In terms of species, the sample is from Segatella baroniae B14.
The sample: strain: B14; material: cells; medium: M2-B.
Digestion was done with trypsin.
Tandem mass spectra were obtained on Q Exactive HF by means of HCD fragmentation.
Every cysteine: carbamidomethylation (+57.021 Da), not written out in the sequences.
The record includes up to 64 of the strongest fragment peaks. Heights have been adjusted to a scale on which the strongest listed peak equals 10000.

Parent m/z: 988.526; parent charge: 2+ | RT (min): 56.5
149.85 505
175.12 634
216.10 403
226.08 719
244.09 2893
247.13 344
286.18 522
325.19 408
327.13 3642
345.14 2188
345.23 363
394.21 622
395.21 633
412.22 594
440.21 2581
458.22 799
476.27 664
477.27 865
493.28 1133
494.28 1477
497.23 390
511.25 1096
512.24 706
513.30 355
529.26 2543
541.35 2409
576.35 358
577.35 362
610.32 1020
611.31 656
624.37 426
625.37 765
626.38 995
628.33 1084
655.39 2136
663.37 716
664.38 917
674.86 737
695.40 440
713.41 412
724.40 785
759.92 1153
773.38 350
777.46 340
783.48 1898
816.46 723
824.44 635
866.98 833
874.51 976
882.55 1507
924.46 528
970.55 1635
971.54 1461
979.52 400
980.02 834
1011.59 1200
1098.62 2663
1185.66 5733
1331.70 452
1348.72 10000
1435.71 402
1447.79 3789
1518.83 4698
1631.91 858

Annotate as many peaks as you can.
[(175.12, "y1 +R"), (345.23, "y3 +AV"), (541.35, "y5 +PV"), (655.39, "y6 +N"), (783.48, "y7 +K"), (882.55, "y8 +V"), (1011.59, "y9 +E"), (1098.62, "y10 +S"), (1185.66, "y11 +S"), (1348.72, "y12 +Y"), (674.86, "y12(2+)"), (1447.79, "y13 +V"), (724.40, "y13(2+)"), (1518.83, "y14 +A"), (759.92, "y14(2+)"), (1631.91, "y15 +I"), (816.46, "y15(2+)"), (866.98, "y16(2+) +T"), (244.09, "b2 +NE"), (345.14, "b3 +T"), (458.22, "b4 +I"), (529.26, "b5 +A"), (628.33, "b6 +V"), (1435.71, "b13"), (1331.70, "y12-NH3"), (226.08, "b2-H2O"), (327.13, "b3-H2O"), (440.21, "b4-H2O"), (511.25, "b5-H2O"), (610.32, "b6-H2O"), (773.38, "b7-H2O"), (216.10, "a2"), (979.52, "prec-H2O(2+)"), (980.02, "prec-NH3(2+)"), (286.18, "int TIA")]

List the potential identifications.
  NETIAVYSSEVKNPVAVR, 0.99

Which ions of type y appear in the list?
y1, y3, y5, y6, y7, y8, y9, y10, y11, y12, y13, y14, y15 and y16.

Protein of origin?
Sialic acid-specific 9-O-acetylesterase (PBR_0354, D8DY05), residues 441 to 458.

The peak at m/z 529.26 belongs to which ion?
The peak at m/z 529.26 comes from b5, that is, the first 5 residues (NETIA), charge 1+.